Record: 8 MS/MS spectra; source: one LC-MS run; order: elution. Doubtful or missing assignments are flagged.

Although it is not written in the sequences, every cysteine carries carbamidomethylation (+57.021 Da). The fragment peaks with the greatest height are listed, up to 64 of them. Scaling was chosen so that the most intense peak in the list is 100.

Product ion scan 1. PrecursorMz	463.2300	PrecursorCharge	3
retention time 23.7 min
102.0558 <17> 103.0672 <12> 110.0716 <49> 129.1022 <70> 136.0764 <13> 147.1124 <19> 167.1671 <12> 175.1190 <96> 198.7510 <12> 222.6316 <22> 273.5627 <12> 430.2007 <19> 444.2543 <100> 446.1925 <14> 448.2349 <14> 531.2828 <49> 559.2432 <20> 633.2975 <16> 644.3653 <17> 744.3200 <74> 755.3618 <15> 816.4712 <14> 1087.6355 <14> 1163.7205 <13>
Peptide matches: unknown

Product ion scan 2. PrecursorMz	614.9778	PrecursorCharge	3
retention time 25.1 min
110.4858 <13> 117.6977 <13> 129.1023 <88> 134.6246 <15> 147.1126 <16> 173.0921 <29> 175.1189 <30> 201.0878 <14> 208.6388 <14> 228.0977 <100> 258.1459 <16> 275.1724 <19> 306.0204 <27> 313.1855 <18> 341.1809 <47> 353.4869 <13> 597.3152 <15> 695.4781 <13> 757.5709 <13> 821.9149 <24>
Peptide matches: none found

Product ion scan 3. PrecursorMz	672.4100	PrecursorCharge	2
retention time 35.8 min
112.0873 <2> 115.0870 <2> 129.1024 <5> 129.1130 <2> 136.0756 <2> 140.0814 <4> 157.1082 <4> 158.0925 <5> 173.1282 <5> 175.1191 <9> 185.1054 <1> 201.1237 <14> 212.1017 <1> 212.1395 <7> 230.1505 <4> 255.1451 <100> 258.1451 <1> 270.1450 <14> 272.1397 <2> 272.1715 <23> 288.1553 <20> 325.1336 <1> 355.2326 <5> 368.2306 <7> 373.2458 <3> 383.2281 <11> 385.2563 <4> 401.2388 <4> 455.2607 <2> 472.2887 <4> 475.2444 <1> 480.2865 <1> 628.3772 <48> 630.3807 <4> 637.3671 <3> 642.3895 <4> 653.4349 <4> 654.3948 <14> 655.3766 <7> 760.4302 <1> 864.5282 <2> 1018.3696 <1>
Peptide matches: unidentified

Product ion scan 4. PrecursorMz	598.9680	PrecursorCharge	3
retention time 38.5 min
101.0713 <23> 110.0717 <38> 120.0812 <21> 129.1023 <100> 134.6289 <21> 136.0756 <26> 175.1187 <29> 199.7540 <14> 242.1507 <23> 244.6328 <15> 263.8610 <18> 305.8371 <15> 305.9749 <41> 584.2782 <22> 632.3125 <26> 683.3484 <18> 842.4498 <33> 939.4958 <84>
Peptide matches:
- AGLTFNHDPPLSQNQR, probability 90%
Monoisotopic mass: 1793.8809 Da
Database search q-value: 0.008
Protein: Protein MON2 homolog (MON2, Q7Z3U7)
Position in protein: 845-860
Matched peaks: 101.07 is a2; 110.07 is immonium H; 120.08 is immonium F; 175.12 is y1; 242.15 is b3; 632.31 is y5; 842.45 is y7; 939.50 is y8

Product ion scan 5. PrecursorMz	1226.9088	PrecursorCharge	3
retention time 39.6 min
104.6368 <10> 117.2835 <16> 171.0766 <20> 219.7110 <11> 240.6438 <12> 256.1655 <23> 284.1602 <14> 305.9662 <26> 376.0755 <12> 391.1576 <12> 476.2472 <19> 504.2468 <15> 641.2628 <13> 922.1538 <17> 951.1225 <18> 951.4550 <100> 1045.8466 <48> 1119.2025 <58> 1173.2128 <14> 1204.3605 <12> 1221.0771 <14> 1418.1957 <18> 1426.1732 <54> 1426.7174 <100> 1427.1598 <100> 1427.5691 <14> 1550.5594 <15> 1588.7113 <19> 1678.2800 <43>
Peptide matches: no confident match

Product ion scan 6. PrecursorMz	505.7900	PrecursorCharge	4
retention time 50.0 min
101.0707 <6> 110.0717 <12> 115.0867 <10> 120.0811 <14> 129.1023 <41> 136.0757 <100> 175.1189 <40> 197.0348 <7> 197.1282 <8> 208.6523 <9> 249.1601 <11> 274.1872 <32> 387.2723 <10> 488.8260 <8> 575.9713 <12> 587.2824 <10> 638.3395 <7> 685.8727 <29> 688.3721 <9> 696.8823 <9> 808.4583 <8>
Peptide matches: unassigned

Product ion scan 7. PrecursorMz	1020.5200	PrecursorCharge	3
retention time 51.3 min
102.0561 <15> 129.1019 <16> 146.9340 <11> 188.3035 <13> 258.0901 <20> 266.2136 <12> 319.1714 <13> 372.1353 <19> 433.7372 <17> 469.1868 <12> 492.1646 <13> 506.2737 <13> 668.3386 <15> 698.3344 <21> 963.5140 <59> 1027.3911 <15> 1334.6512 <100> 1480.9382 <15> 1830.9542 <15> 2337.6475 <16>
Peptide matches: no peptide assigned

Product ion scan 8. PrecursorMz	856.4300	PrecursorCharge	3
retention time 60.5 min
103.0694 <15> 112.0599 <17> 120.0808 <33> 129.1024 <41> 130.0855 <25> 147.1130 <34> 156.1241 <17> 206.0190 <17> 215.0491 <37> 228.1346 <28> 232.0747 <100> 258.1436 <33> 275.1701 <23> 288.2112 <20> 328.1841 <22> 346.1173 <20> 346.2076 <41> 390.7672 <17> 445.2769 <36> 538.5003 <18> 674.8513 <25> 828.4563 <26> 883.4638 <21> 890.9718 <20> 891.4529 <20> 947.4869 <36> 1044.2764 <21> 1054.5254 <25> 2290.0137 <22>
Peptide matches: none found

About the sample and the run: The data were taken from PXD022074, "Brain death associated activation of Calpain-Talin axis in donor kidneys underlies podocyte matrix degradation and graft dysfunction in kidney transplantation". Source species: Homo sapiens. Recorded for this sample: run type: fraction series; material: kidney cortex biopsy, pooled; fraction: gel slice 05. Peptides were produced with trypsin as the protease. Mass spectrometer used: Q Exactive HF.